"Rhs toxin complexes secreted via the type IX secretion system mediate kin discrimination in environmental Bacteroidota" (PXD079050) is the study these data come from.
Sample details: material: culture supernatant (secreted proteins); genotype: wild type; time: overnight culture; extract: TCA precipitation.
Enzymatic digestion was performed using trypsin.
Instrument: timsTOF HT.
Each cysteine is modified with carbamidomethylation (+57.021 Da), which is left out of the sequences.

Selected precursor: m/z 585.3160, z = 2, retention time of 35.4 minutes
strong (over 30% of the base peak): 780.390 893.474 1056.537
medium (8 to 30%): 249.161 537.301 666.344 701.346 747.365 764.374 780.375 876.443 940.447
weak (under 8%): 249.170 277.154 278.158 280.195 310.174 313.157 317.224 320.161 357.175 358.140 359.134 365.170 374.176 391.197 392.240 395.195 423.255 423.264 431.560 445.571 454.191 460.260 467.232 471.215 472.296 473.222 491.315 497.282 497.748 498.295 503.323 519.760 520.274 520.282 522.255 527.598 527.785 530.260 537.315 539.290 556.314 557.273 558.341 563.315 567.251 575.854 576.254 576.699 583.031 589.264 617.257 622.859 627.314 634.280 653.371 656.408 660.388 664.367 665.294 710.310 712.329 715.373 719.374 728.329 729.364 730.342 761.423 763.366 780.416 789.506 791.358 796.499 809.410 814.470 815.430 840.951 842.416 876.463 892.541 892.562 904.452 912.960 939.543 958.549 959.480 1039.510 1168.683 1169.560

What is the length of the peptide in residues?
9 residues long.

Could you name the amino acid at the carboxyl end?
Residue: lysine (K).

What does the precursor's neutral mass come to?
By the relation M = (m/z − 1.00728) × 2, M is 1168.617 Da.

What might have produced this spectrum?
IYLNENLYK (99%)

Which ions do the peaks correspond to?
310.174 (y2) | 423.264 (y3) | 537.301 (y4) | 666.344 (y5) | 780.390 (y6) | 893.474 (y7) | 1056.537 (y8) | 277.154 (b2) | 747.365 (b6) | 520.274 (y4-NH3) | 763.366 (y6-NH3) | 876.443 (y7-NH3) | 1039.510 (y8-NH3) | 519.760 (y8-H2O^2+) | 729.364 (b6-H2O) | 730.342 (b6-NH3) | 249.161 (a2) | 719.374 (a6) | 357.175 (internal LNE) | 391.197 (internal YLN)

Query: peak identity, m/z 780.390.
Ion y6 is the peak at m/z 780.390: the last 6 residues (NENLYK), charge 1+.

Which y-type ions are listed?
y2, y3, y4, y5, y6, y7 and y8.

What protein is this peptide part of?
Dipeptidyl carboxypeptidase (D1631_05005, A0A3M7TCW1), residues 141 to 149 (shared; other genes: 1).

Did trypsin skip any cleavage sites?
Count: 0.